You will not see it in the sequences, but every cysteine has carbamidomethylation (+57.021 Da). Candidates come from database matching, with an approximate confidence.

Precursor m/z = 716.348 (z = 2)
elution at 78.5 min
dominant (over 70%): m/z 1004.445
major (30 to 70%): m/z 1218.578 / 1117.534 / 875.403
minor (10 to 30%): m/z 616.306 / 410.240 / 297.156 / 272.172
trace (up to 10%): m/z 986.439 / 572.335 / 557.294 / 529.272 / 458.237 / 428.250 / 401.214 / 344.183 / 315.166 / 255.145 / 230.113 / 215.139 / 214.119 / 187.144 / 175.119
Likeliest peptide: (carb)-AVTLECVSAGEPR
Confidence: fairly high
Next best: none close
PTMs: carbamylation on the N-terminus
Molecular formula: C58H98N18O22S
Measured neutral mass: 1430.681 Da
Order not fixed by the main ion series: A1-V2, C6-V7
Peak identities: 1004.445 y9 | 875.403 y8 | 1117.534 y10 | 1218.578 y11 | 616.306 y6 | 297.156 b3-H2O | 272.172 y2 | 410.240 b4-H2O | 986.439 y9-H2O | 529.272 y5 | 458.237 y4 | 315.166 b3 | 557.294 b5 | 428.250 b4 | 214.119 b2 | 215.139 int. TL | 344.183 int. TLE | 187.144 int. TL-CO | 401.214 y3 | 175.119 y1 | 255.145 y2-NH3

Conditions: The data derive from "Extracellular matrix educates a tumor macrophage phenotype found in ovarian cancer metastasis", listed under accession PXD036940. Sample source (organism): Homo sapiens. Experimental condition: clinical group: ovarian cancer metastasis; extract: ECM enrichment, urea solubilization, trypsin digest. Peptides were generated by digestion with trypsin. Mass spectrometer used: Q Exactive.